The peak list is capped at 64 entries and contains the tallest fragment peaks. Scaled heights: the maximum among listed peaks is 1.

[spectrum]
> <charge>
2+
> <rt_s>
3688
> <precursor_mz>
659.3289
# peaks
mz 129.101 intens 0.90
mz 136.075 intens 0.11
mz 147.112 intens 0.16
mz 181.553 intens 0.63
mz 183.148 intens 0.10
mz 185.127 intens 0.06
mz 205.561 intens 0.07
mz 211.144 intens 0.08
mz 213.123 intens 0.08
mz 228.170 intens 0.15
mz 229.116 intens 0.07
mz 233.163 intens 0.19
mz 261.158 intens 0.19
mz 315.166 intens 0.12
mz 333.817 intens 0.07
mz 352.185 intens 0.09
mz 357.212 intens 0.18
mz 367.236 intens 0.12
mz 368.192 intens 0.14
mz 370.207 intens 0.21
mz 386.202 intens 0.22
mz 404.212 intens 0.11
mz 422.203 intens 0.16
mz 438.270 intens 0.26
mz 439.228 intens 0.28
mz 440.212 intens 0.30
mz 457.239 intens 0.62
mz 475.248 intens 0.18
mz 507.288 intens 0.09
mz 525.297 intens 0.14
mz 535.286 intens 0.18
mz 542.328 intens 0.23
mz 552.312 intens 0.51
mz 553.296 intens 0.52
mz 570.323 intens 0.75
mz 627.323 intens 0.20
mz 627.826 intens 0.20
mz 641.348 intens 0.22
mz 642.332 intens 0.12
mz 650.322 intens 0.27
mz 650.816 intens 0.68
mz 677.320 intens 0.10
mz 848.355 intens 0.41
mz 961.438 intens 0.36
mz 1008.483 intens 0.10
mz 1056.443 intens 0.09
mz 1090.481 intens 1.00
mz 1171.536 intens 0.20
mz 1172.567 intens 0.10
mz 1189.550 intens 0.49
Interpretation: KVELC[Carbamidomethyl]SFSGYK (near certain)
Monoisotopic mass: 1316.6435 Da
Explained intensity: 40%
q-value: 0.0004
Source protein: Large ribosomal subunit protein eL24 (Rpl24, Q8BP67)
Position in protein: 2-12
Species: Mus musculus
Precursor neutral mass: 1316.643 Da
Peak assignments: y1-H2O at 129.101; imm. Y at 136.075; y1 at 147.112; b2-NH3 at 211.144; b2 at 228.170; b3 at 357.212; precursor-H2O(2+) at 650.322; precursor-NH3(2+) at 650.816; y7 at 848.355; y8 at 961.438; b9 at 1008.483; y9 at 1090.481; b10 at 1171.536; y10 at 1189.550

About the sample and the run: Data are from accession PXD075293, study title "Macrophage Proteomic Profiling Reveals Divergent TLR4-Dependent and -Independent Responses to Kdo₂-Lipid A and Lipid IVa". The biological material was derived from Mus musculus. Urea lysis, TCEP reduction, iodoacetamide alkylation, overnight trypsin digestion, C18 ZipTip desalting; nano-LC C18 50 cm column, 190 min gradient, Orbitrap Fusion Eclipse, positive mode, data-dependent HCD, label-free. Recorded for this sample: strain: immortalized bone-marrow-derived macrophages (iBMDM); material: cells; genotype: AOAH knockout; treatment: Pam3CSK4 priming then transfected Kdo2-lipid A (double stimulation); time: 6 h priming then 24 h transfection. Digest: trypsin. Fragment ions were generated by HCD.